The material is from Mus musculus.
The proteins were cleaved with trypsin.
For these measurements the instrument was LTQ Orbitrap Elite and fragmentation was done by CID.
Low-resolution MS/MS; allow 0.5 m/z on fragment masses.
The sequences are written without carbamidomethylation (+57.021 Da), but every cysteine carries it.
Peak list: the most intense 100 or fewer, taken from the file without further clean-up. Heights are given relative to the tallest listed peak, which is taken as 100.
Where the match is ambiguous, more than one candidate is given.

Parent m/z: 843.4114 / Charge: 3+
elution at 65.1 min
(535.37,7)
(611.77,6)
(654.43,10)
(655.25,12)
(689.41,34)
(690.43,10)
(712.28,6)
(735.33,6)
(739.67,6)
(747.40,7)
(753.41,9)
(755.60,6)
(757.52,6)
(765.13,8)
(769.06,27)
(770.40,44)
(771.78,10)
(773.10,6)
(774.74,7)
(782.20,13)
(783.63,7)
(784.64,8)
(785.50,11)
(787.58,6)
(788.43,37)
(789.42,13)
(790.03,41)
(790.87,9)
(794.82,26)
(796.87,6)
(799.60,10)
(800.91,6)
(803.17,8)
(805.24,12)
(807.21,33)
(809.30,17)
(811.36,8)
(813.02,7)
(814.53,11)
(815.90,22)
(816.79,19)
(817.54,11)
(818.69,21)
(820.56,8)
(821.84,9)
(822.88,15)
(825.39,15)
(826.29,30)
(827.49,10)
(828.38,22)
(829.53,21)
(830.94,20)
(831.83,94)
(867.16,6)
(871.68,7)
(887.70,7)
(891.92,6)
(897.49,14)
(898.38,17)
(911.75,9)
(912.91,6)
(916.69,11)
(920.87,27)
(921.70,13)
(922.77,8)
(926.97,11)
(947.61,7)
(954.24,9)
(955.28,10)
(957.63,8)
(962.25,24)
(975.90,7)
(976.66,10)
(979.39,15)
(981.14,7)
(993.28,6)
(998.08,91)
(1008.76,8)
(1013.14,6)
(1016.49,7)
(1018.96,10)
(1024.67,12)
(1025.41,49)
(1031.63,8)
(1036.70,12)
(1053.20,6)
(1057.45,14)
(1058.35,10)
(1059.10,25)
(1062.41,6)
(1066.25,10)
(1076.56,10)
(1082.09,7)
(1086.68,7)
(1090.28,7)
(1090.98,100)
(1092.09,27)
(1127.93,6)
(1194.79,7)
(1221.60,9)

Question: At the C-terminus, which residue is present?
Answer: Arginine, R.

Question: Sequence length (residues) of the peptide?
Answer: The peptide has 21 residues.

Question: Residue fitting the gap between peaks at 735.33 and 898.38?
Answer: Spacing 163.05 -> tyrosine (Y), residue mass 163.06.

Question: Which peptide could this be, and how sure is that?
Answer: GYKWAEYHADIYDKVSGELQR [99%]

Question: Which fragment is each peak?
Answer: [(1090.98, "y18++"), (770.40, "y19+++ or y7-H2O+"), (788.43, "y7+"), (689.41, "y6+"), (807.21, "b13++"), (962.25, "y16++"), (815.90, "y14++"), (898.38, "b7+"), (897.49, "y15++"), (789.42, "y7+ isotope"), (916.69, "y8+"), (690.43, "y6+ isotope"), (654.43, "y11++"), (1221.60, "b10+"), (1031.63, "y9+"), (535.37, "b4+"), (747.40, "y13++"), (735.33, "b6+")]

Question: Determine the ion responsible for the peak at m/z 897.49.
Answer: Peak m/z 897.49 -> y15++: the last 15 residues (YHADIYDKVSGELQR), charge 2+.

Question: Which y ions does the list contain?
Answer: y6, y7, y8, y9, y11, y13, y14, y15, y16 and y18.

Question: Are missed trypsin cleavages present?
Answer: 2 missed, following K3 and K14.

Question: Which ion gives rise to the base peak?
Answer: It is y18++ at m/z 1090.98: the last 18 residues (WAEYHADIYDKVSGELQR), charge 2+.